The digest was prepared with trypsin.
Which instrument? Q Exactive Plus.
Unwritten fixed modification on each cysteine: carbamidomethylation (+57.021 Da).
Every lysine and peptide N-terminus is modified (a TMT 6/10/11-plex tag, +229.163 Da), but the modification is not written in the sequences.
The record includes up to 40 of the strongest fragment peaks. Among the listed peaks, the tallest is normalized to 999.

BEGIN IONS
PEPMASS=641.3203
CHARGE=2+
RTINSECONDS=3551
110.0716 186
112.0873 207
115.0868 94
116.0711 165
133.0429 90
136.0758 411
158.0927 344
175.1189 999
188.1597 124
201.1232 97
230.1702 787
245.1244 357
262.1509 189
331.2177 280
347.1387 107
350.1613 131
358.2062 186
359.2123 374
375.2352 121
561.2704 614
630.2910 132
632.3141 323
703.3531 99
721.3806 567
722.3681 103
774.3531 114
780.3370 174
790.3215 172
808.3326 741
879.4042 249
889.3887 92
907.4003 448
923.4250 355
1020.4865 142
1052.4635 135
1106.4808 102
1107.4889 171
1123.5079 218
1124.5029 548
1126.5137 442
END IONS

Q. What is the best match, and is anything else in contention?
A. ESDCSVLSR
Confidence in the match: 99%

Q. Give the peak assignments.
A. 112.0873 -> immonium R-NH3, 133.0429 -> immonium C(cam), 158.0927 -> y1-NH3, 175.1189 -> y1, 201.1232 -> int LS, 230.1702 -> whole tag, 245.1244 -> y2-NH3, 262.1509 -> y2, 331.2177 -> a1, 347.1387 -> int CSV, 358.2062 -> y3-NH3, 359.2123 -> b1, 375.2352 -> y3, 561.2704 -> b3, 632.3141 -> precursor-H2O++, 703.3531 -> y6-H2O, 780.3370 -> a5, 790.3215 -> b5-H2O, 808.3326 -> b5, 879.4042 -> a6, 889.3887 -> b6-H2O, 907.4003 -> b6, 923.4250 -> y8, 1020.4865 -> b7

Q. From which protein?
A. Histidine-rich glycoprotein (FETUB, A0A8C0NY37), residues 245 to 253 (other genes whose proteins hold it: 2).

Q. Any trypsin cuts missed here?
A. Zero missed sites.

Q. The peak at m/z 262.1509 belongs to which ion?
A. m/z 262.1509 is identified as y2, representing the last 2 residues (SR), charge 1+.

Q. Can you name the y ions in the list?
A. y1, y2, y3 and y8.